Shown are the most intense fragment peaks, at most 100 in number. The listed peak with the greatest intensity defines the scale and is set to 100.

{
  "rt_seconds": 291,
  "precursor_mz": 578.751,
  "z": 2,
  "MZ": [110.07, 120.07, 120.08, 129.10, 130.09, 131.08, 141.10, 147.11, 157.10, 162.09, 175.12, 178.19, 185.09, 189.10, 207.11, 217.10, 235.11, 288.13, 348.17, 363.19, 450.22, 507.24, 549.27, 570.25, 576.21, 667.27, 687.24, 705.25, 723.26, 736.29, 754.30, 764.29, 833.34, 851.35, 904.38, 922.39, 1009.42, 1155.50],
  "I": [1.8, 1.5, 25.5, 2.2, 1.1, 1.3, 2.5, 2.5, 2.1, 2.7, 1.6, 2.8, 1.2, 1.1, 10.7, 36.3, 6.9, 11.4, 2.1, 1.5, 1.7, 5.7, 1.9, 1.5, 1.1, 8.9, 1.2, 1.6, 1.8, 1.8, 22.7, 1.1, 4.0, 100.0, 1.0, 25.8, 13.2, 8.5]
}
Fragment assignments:
* 120.08 = imm(F)
* 129.10 = y1-H2O
* 130.09 = y1-NH3
* 147.11 = y1
* 157.10 = int. PS-CO
* 185.09 = int. PS
* 207.11 = a2
* 217.10 = b2-H2O
* 235.11 = b2
* 288.13 = b3-H2O
* 363.19 = y3
* 450.22 = y4
* 507.24 = y5
* 576.21 = int. PSC[Carbamidomethyl]GSS
* 667.27 = y6
* 736.29 = y7-H2O
* 754.30 = y7
* 833.34 = y8-H2O
* 851.35 = y8
* 904.38 = y9-H2O
* 922.39 = y9
* 1009.42 = y10
Matches: {"FSAPSC[Carbamidomethyl]GSSEK": 0.99}
Elemental formula: C47H73N13O19S; Theoretical neutral mass: 1155.4866 Da; Explained intensity: 89%; Measured neutral mass: 1155.487 Da

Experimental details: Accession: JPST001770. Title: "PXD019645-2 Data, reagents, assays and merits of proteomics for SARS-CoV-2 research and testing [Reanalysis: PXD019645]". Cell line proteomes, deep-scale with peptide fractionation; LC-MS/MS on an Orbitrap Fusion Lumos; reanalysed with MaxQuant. The sample was digested using trypsin. The spectra were recorded on Orbitrap Fusion Lumos.